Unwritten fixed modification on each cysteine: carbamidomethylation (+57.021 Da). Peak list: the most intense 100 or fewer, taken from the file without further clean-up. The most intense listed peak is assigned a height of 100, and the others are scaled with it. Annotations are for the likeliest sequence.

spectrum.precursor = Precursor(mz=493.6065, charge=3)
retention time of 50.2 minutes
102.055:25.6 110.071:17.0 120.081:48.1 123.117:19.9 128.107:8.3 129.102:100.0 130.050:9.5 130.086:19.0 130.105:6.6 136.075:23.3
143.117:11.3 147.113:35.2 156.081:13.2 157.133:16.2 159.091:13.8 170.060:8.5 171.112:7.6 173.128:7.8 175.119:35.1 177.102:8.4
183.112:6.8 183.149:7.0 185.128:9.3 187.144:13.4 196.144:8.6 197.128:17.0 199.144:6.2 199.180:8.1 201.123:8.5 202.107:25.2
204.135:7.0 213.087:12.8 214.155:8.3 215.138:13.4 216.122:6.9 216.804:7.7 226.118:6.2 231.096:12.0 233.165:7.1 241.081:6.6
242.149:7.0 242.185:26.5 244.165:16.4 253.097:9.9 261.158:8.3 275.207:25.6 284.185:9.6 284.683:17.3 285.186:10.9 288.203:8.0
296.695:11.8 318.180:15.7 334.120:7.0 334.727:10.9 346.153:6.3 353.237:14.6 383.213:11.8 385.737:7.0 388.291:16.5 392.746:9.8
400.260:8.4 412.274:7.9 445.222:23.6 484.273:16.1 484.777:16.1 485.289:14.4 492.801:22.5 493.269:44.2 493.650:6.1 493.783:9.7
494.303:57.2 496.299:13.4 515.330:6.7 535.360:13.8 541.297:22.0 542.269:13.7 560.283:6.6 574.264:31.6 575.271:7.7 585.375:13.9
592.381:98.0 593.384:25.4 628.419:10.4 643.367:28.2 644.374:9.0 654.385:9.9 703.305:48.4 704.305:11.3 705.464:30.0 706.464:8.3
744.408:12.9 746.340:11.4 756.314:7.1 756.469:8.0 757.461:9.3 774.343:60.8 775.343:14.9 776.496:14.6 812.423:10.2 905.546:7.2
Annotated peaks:
  147.11 y1
  275.21 y2
  388.29 y3
  535.36 y4
  592.38 y5
  296.70 y5++
  705.46 y6
  353.24 y6++
  776.50 y7
  905.55 y8
  346.15 b3
  445.22 b4
  574.26 b5
  703.31 b6
  774.34 b7
  129.10 y1-H2O
  130.09 y1-NH3
  242.15 int ALG
  318.18 int LGF
  102.06 imm E
  120.08 imm F
  130.11 y1-H2O isotope
  575.27 b5 isotope
  593.38 y5 isotope
  704.31 b6 isotope
  706.46 y6 isotope
  775.34 b7 isotope
Likeliest peptide: KGCVEEALGFLKK
Match probability: 99%
Modifications: only the fixed ones | Error: +0.9 ppm | Share of listed intensity explained: 43% | Source protein: Interferon induced protein with tetratricopeptide repeats 1B like 2 (Ifit1bl2, Q3U687) | Protein's organism: Mus musculus | Residues whose order the peaks leave open: K1-C3

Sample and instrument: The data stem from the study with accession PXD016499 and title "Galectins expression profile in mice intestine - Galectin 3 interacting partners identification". Sample: Mus musculus. Recorded for this sample: strain: C57BL/6; material: jejunum enterocytes. Cleaved with trypsin. Which fragmentation method? HCD.